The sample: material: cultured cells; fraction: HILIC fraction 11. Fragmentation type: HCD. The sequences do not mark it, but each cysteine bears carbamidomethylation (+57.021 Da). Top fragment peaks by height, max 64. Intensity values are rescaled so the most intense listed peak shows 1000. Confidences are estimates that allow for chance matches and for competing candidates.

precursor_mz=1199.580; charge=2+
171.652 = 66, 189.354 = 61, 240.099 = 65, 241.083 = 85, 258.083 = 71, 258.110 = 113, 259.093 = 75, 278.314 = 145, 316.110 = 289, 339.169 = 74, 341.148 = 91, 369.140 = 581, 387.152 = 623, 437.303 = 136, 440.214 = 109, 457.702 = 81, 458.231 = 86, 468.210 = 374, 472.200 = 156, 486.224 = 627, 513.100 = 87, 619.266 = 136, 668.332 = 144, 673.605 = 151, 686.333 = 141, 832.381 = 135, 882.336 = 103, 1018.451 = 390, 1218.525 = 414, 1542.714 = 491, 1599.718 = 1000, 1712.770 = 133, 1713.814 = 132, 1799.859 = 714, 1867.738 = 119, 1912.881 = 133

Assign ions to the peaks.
{"y(2) +CH": 316.110, "y(4) +GV": 472.200, "y(5) +F": 619.266, "y(7) +NV": 832.381, "y(9) +GE": 1018.451, "y(11) +AE": 1218.525, "y(14) +PQV": 1542.714, "y(15) +G": 1599.718, "y(17) +SL": 1799.859, "b(2) +EE": 259.093, "b(3) +Q": 387.152, "b(4) +V": 486.224, "b(6) +IS": 686.333, "b(2)-H2O": 241.083, "b(3)-H2O": 369.140, "b(4)-H2O": 468.210, "b(6)-H2O": 668.332, "internal EQ-H2O": 240.099, "internal EQ": 258.110}

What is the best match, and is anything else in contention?
1. EEQVISLGPQVAEGENVFGVCH (confidence 0.99)

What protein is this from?
Small ribosomal subunit protein uS11 (RPS14, P62263), residues 11 to 32.

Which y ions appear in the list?
y2, y4, y5, y7, y9, y11, y14, y15 and y17.

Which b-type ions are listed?
b2, b3, b4 and b6.